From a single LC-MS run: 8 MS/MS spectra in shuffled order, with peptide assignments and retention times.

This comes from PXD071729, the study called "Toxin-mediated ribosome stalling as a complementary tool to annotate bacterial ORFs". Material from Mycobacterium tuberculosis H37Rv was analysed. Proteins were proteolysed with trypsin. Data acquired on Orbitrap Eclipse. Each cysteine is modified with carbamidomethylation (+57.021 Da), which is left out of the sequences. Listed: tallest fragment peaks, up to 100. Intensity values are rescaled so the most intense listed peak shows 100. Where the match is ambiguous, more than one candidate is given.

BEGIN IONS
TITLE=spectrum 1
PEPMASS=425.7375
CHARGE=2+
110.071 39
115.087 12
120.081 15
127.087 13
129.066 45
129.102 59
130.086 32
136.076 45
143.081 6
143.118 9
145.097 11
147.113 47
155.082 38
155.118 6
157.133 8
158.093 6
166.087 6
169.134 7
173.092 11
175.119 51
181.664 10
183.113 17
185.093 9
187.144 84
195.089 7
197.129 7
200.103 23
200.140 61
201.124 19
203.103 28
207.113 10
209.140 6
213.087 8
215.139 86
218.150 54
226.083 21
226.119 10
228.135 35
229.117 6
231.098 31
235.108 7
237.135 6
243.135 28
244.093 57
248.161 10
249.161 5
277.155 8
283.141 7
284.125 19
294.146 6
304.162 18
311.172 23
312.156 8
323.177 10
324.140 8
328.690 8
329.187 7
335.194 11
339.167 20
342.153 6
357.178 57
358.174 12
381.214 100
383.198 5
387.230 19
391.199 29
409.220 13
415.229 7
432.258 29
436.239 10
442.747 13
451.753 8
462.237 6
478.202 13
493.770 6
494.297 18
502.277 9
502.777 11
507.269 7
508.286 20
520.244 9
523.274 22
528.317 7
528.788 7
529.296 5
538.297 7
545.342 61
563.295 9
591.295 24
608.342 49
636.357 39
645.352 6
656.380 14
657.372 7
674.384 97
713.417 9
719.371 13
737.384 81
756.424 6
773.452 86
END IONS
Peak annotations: 147.113 y1; 218.150 y2; 381.214 y3; 494.297 y4; 608.342 y5; 737.384 y6; 243.135 b2; 357.178 b3; 129.102 y1-H2O; 130.086 y1-NH3; 200.140 y2-H2O; 201.124 y2-NH3; 719.371 y6-H2O; 339.167 b3-H2O; 215.139 a2; 391.199 internal NIY; 462.237 internal NIYA; 520.244 internal ENIY; 136.076 imm(Y)
Peptide matches:
1. IENIYAK, secure, 99%
Apparently also in the isolation window: AGAATEVELKER (3+), giving 129.066 b2; 175.119 y1; 200.103 b3; 304.162 y2; 432.258 y3; 545.342 y4; 674.384 y5; 773.452 y6
Elution time: 39.7 minutes

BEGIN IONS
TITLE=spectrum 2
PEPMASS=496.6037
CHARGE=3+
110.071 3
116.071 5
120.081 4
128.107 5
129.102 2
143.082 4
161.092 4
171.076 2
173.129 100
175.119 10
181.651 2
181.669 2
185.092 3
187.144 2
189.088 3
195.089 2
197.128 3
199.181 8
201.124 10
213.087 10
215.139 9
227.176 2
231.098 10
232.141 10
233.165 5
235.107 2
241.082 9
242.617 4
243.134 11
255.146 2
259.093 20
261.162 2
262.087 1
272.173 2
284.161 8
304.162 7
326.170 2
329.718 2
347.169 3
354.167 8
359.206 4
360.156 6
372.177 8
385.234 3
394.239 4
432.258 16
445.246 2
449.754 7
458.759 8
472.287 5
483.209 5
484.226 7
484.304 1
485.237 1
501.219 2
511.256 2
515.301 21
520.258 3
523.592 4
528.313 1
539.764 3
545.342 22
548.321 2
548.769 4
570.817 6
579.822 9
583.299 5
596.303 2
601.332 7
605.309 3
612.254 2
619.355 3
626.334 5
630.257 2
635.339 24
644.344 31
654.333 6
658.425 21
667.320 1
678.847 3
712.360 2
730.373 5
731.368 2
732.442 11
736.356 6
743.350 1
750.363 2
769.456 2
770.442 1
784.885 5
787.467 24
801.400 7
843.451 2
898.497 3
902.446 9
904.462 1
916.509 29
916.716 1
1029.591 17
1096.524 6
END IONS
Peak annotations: 175.119 y1; 304.162 y2; 432.258 y3; 545.342 y4; 658.425 y5; 329.718 y5^2+; 787.467 y6; 394.239 y6^2+; 916.509 y7; 458.759 y7^2+; 1029.591 y8; 515.301 y8^2+; 579.822 y9^2+; 644.344 y10^2+; 201.124 b2; 528.313 y4-NH3; 769.456 y6-H2O; 770.442 y6-NH3; 385.234 y6-H2O^2+; 898.497 y7-H2O; 449.754 y7-H2O^2+; 570.817 y9-H2O^2+; 635.339 y10-H2O^2+; 173.129 a2; 199.181 internal LL-CO; 215.139 internal IE-CO; 227.176 internal LL; 231.098 internal EE-CO; 241.082 internal EE-H2O; 243.134 internal IE; 259.093 internal EE; 354.167 internal IEE-H2O; 372.177 internal IEE; 501.219 internal EELE
Peptide matches:
1. SIEELEELLKER, secure, 99%
Apparently also in the isolation window: STIIPDFIGHTFAVHDGR (4+), giving 189.088 b2; 232.141 y2; 347.169 y3; 484.226 y4; 583.299 y5; 654.333 y6; 801.400 y7; 902.446 y8; 1096.524 y10
Elution time: 97.5 minutes

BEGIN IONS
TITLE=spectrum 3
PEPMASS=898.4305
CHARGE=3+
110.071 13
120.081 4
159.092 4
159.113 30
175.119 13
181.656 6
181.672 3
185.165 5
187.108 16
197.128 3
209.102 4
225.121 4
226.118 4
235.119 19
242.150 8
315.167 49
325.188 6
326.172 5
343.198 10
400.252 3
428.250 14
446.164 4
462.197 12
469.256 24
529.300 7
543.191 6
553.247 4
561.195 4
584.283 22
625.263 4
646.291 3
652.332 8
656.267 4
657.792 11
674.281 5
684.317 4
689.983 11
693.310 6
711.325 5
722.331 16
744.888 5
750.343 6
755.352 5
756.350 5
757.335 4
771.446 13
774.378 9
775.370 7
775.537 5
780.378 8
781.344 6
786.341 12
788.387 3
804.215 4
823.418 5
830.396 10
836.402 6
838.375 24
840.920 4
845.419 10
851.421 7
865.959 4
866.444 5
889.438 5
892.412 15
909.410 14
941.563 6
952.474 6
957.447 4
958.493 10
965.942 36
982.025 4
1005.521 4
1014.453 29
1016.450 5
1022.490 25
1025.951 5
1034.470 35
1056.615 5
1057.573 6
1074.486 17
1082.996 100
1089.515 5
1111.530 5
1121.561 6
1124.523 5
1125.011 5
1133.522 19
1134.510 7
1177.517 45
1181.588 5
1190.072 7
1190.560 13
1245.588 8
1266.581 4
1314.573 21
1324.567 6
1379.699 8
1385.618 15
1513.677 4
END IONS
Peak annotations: 175.119 y1; 469.256 y3; 584.283 y4; 786.341 y6; 1014.453 y8; 1177.517 y9; 1314.573 y10; 657.792 y10^2+; 1385.618 y11; 693.310 y11^2+; 1513.677 y12; 757.335 y12^2+; 892.412 y15^2+; 965.942 y16^2+; 1034.470 y17^2+; 1082.996 y18^2+; 1133.522 y19^2+; 1190.072 y20^2+; 836.402 y21^3+; 187.108 b2; 315.167 b3; 428.250 b4; 529.300 b5; 1379.699 b13; 1025.951 y17-NH3^2+; 1074.486 y18-NH3^2+; 1124.523 y19-H2O^2+; 1125.011 y19-NH3^2+; 1245.588 y21-NH3^2+; 159.113 a2; 209.102 internal AH; 235.119 internal PH; 242.150 internal QL; 325.188 internal QLT-H2O; 343.198 internal QLT; 110.071 imm(H); 120.081 imm(F)
Peptide matches:
1. SVQLTPHFGNVQAHYDLSDDFFR, secure, 99%
Elution time: 97.4 minutes

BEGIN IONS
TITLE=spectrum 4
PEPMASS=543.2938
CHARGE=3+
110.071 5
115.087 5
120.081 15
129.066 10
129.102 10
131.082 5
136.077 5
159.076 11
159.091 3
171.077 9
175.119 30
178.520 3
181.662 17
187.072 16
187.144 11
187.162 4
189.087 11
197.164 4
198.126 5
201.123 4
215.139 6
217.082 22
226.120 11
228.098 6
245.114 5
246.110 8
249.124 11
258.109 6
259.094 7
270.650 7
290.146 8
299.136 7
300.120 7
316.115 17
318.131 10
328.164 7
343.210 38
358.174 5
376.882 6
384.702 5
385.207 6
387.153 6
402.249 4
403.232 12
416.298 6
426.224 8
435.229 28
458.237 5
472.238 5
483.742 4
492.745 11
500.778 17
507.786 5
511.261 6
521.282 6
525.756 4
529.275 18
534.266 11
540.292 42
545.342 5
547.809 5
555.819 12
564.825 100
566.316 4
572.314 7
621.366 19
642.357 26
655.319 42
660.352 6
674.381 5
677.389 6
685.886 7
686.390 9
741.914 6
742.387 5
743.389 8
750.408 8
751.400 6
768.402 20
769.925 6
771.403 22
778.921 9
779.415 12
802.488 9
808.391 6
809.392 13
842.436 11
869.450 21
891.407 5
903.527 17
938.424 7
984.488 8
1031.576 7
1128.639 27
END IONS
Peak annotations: 416.298 y3; 545.342 y4; 674.381 y5; 903.527 y7; 1128.639 y9; 564.825 y9^2+; 621.366 y10^2+; 685.886 y11^2+; 750.408 y12^2+; 778.921 y13^2+; 129.066 b2; 258.109 b3; 387.153 b4; 129.102 y1-H2O; 507.786 y8-NH3^2+; 555.819 y9-H2O^2+; 808.391 b8-H2O; 316.115 internal GEE; 686.390 y11^2+ isotope
Peptide matches:
1. AGEEIPQTKEEIRK, secure, 99%
Apparently also in the isolation window: TDTLDHIDR (2+), giving 175.119 y1; 217.082 b2; 290.146 y2; 318.131 b3; 403.232 y3; 540.292 y4; 655.319 y5; 768.402 y6; 869.450 y7
Elution time: 37.9 minutes

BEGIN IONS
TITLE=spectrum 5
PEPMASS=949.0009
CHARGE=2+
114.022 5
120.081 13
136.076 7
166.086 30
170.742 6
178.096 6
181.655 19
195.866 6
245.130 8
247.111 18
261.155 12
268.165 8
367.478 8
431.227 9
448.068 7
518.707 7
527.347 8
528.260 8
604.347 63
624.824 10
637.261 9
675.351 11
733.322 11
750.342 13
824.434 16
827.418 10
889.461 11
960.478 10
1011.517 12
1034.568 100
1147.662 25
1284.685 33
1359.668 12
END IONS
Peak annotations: 261.155 y2; 604.347 y5; 824.434 y7; 1034.568 y9; 1147.662 y10; 247.111 b2; 637.261 b5; 750.342 b6; 960.478 b8; 733.322 b6-NH3; 245.130 internal PF; 268.165 internal PLG; 431.227 internal PLGY; 675.351 internal PLGYPF; 120.081 imm(F); 136.076 imm(Y)
Peptide matches:
1. VM[+15.9949]FNELLPLGYPFVNK, secure, 99%
Elution time: 113.6 minutes

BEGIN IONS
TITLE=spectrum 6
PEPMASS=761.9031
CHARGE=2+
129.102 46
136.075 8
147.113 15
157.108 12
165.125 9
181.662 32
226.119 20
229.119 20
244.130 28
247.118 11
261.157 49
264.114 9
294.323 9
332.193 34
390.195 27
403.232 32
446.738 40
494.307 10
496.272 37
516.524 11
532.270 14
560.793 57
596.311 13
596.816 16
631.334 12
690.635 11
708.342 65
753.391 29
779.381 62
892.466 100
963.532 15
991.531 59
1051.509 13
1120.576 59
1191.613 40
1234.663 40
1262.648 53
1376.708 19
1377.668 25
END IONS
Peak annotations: 147.113 y1; 261.157 y2; 332.193 y3; 403.232 y4; 532.270 y5; 631.334 y6; 708.342 b6; 779.381 b7; 390.195 b7^2+; 892.466 b8; 446.738 b8^2+; 991.531 b9; 496.272 b9^2+; 1120.576 b10; 560.793 b10^2+; 1191.613 b11; 596.311 b11^2+; 1262.648 b12; 1376.708 b13; 129.102 y1-H2O; 244.130 y2-NH3; 963.532 a9; 1234.663 a12; 753.391 precursor-NH3^2+; 229.119 internal EV; 596.816 b11^2+ isotope
Peptide matches:
1. RHEVADAIVEAANK, secure, 99%
Elution time: 50.6 minutes

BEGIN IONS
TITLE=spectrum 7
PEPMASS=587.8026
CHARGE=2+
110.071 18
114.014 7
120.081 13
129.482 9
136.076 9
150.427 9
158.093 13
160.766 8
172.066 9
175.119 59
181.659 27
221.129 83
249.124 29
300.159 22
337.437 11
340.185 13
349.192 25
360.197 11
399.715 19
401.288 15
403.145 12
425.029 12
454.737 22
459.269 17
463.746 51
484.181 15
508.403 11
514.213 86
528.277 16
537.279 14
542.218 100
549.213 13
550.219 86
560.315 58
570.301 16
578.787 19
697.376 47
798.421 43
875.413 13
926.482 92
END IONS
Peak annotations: 175.119 y1; 360.197 y3; 459.269 y4; 560.315 y5; 697.376 y6; 349.192 y6^2+; 798.421 y7; 399.715 y7^2+; 926.482 y9; 463.746 y9^2+; 537.279 y10^2+; 249.124 b2; 158.093 y1-NH3; 340.185 y6-H2O^2+; 454.737 y9-H2O^2+; 528.277 y10-H2O^2+; 221.129 a2; 110.071 imm(H); 120.081 imm(F)
Peptide matches:
1. TFGATHTVNAR, secure, 99%
Elution time: 32.4 minutes

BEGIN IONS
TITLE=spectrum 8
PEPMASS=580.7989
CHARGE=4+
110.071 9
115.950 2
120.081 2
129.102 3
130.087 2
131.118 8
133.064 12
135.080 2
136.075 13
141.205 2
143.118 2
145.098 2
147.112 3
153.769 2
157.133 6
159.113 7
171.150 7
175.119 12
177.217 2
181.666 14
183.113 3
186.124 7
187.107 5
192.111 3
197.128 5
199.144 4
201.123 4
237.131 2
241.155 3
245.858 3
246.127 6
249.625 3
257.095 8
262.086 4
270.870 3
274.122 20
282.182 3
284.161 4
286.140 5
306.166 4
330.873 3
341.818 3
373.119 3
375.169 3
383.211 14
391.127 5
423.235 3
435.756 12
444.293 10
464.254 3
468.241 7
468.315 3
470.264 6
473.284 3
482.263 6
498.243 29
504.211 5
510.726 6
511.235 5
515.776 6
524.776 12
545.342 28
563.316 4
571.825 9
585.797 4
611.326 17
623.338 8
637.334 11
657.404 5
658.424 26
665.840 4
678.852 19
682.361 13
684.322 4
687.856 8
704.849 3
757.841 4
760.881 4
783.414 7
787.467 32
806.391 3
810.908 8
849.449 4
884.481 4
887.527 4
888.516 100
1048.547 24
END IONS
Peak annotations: 175.119 y1; 383.211 y3; 192.111 y3^2+; 498.243 y4; 249.625 y4^2+; 611.326 y5; 306.166 y5^2+; 682.361 y6; 783.414 y7; 187.107 b2; 423.235 b4; 637.334 b12^2+; 687.856 b13^2+; 678.852 b13-H2O^2+; 810.908 b15-H2O^2+; 159.113 a2; 286.140 internal DGI; 110.071 imm(H); 136.075 imm(Y)
Peptide matches:
1. SVVHSLIDHDGITYTAIDAHR, secure, 99%
Apparently also in the isolation window: ICTEITGLVR (2+), giving 274.122 b2; 375.169 b3; 444.293 y4; 504.211 b4; 545.342 y5; 658.424 y6; 787.467 y7; 888.516 y8; 1048.547 y9
Elution time: 76.1 minutes